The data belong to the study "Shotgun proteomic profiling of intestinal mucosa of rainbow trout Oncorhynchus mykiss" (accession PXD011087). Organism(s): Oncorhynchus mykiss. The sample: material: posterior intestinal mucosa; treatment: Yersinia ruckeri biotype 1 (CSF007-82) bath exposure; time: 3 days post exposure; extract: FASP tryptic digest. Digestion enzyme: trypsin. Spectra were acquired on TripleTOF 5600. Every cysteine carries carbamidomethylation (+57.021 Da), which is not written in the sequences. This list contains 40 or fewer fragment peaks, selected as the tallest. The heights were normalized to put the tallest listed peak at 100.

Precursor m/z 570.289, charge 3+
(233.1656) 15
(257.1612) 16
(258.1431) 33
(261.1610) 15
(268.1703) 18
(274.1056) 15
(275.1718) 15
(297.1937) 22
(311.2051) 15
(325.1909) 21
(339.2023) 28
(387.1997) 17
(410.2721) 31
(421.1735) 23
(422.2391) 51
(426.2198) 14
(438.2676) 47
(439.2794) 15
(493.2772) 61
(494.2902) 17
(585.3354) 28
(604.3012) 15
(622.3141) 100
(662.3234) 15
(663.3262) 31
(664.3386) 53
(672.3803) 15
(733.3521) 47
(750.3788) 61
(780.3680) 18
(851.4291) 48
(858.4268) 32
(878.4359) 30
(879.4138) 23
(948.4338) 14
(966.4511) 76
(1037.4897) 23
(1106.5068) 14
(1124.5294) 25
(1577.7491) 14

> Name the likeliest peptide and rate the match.
LGPAVFSADTQEAFQK, probability 99%

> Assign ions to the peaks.
257.1612	y2-H2O
258.1431	y2-NH3
268.1703	b3
274.1056	internal SAD
275.1718	y2
311.2051	a4
339.2023	b4
421.1735	internal FSAD
422.2391	y3
426.2198	y7^2
438.2676	b5
493.2772	y4
585.3354	b6
604.3012	y5-H2O
622.3141	y5
672.3803	b7
733.3521	y6-NH3
750.3788	y6
851.4291	y7
858.4268	b9
948.4338	y8-H2O
966.4511	y8
1037.4897	y9
1106.5068	y10-H2O
1124.5294	y10
1577.7491	y15-H2O

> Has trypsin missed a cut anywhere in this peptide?
Missed sites: 0.